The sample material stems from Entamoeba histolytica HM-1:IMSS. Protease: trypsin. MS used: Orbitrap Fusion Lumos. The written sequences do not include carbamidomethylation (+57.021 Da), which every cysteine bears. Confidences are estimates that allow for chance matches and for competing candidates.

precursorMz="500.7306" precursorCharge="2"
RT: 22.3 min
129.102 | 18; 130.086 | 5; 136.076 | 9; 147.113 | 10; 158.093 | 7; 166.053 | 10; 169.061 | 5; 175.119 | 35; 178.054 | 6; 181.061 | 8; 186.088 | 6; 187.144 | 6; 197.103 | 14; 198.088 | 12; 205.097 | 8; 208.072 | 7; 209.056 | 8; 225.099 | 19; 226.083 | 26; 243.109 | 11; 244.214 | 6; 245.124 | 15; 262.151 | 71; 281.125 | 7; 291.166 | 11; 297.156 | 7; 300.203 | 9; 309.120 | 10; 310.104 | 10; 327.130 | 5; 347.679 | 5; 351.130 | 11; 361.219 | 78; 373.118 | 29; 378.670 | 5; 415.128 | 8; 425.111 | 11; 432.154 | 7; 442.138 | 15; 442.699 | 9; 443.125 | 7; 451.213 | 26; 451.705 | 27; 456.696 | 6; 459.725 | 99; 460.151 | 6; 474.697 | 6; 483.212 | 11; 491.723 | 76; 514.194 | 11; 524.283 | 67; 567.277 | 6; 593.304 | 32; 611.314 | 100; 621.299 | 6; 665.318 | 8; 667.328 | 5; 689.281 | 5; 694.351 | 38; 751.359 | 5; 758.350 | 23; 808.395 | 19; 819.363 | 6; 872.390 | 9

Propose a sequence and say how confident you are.
QNM(+15.99)SYVSR
Confidence in the match: 99%

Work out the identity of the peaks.
ion	m/z
immonium Y	136.08
y1-NH3	158.09
y1	175.12
b2-H2O	225.10
b2-NH3	226.08
b2	243.11
y2-NH3	245.12
y2	262.15
y5-H2O²⁺	297.16
y3	361.22
b3-NH3	373.12
b4-NH3	460.15
prec-H2O²⁺	491.72
y4	524.28
y5-H2O	593.30
y5	611.31
y6-CH4SO	694.35
y6	758.35
y7-CH4SO	808.40
y7	872.39